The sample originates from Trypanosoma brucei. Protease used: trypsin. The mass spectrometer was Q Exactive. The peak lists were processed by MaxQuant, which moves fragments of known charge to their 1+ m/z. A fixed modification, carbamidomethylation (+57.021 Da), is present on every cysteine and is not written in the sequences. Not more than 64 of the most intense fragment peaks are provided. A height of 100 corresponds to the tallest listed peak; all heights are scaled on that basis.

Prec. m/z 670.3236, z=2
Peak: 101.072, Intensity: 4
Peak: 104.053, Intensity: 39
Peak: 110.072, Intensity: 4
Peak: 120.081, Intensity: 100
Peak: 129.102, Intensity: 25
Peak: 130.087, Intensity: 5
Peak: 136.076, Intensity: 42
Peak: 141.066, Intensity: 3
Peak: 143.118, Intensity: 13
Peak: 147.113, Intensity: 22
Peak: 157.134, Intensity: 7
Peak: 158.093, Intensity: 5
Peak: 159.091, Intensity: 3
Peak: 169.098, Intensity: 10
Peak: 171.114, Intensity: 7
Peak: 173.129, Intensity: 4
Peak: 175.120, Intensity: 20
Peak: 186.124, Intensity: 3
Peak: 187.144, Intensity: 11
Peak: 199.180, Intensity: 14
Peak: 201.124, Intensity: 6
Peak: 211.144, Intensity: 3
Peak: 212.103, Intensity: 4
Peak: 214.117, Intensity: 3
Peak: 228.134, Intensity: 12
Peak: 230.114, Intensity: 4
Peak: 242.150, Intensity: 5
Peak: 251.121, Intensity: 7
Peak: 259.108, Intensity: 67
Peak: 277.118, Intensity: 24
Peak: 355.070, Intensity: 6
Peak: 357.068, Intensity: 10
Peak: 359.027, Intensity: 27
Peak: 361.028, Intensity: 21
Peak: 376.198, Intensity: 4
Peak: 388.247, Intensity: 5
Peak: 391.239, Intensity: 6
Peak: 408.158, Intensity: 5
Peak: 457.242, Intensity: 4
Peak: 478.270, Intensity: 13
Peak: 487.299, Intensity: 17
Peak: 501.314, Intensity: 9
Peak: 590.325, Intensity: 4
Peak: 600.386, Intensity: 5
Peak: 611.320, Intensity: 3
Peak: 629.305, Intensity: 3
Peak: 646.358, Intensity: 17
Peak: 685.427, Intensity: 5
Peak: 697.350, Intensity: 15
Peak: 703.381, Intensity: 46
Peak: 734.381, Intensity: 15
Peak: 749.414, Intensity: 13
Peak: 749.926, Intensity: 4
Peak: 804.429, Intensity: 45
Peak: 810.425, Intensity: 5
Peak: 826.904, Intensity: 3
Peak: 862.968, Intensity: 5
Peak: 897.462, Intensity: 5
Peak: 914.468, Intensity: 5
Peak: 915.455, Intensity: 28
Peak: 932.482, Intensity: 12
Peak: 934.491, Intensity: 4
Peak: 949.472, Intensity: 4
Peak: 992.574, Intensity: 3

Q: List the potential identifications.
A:
#1 [Acetyl]-SFMQTGPASMLK, near certain

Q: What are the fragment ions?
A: immonium Q = 101.07, immonium M = 104.05, immonium F = 120.08, y1-H2O+ = 129.10, y1-NH3+ = 130.09, y1+ = 147.11, internal PA = 169.10, internal QT-H2O = 212.10, internal QT = 230.11, b2-H2O+ = 259.11, b2+ = 277.12, y3+ = 391.24, b3+ = 408.16, y4+ = 478.27, y6+ = 646.36, y7+ = 703.38, y8+ = 804.43, y9-H2O+ = 914.47, y9-NH3+ = 915.46, y9+ = 932.48

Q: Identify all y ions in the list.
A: y1, y3, y4, y6, y7, y8 and y9.

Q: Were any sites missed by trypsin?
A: Count: 0.

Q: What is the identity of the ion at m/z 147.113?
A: m/z: 147.113 | Ion: y1+ | Description: the last residue (K), charge 1+